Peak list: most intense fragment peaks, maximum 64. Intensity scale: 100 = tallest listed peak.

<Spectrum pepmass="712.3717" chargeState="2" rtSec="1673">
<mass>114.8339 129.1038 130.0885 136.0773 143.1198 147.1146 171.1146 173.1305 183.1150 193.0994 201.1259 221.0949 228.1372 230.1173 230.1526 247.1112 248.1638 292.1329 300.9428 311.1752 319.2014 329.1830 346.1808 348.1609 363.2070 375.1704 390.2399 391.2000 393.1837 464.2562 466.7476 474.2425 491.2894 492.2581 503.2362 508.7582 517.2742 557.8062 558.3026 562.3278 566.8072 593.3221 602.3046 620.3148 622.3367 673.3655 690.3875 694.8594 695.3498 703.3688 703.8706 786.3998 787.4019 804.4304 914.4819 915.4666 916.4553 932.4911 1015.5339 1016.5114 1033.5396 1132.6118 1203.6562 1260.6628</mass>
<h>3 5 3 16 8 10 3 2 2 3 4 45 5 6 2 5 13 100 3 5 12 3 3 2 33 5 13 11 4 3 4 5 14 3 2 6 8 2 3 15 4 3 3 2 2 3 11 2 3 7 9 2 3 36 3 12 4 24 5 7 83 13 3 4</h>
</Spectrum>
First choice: YGAVTQNQATAATK - 0.99
Modified residues: none
Matched intensity: 91%
Bonds covered: 13 of 13
Protein: Penicillin-binding protein (KII88_04440, A0AB35FZD1)
Protein positions: 279-292
Species: Leuconostoc gelidum
Stretches of unproven order: none
Peak identities:
  147.1146 y1 +K
  248.1638 y2 +T
  319.2014 y3 +A
  390.2399 y4 +A
  491.2894 y5 +T
  562.3278 y6 +A
  690.3875 y7 +Q
  804.4304 y8 +N
  932.4911 y9 +Q
  466.7476 y9++
  1033.5396 y10 +T
  517.2742 y10++
  1132.6118 y11 +V
  566.8072 y11++
  1203.6562 y12 +A
  1260.6628 y13 +G
  221.0949 b2 +YG
  292.1329 b3 +A
  391.2000 b4 +V
  620.3148 b6 +TQ
  129.1038 y1-H2O
  130.0885 y1-NH3
  230.1526 y2-H2O
  673.3655 y7-NH3
  787.4019 y8-NH3
  914.4819 y9-H2O
  915.4666 y9-NH3
  1015.5339 y10-H2O
  1016.5114 y10-NH3
  508.7582 y10-NH3++
  557.8062 y11-H2O++
  593.3221 y12-H2O++
  474.2425 b5-H2O
  602.3046 b6-H2O
  193.0994 a2
  363.2070 a4
  703.3688 precursor-H2O++
  143.1198 internal AV-CO
  171.1146 internal AV
  173.1305 internal VT-CO
  183.1150 internal VT-H2O
  201.1259 internal VT
  228.1372 internal GAV
  230.1173 internal TQ
  136.0773 imm Y
  558.3026 y11-H2O++ iso1
  703.8706 precursor-H2O++ iso1

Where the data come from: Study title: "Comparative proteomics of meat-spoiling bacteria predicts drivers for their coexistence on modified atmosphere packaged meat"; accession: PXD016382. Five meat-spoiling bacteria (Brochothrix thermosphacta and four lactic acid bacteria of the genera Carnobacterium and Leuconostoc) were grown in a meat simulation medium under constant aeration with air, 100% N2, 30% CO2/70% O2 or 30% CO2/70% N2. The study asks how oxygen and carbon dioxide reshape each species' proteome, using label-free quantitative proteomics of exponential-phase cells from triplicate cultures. Experimental condition: material: bacterial cells; medium: meat simulation medium; time: exponential growth phase. The peptides result from digestion with trypsin. Fragmentation by HCD; spectra measured on Q Exactive HF-X.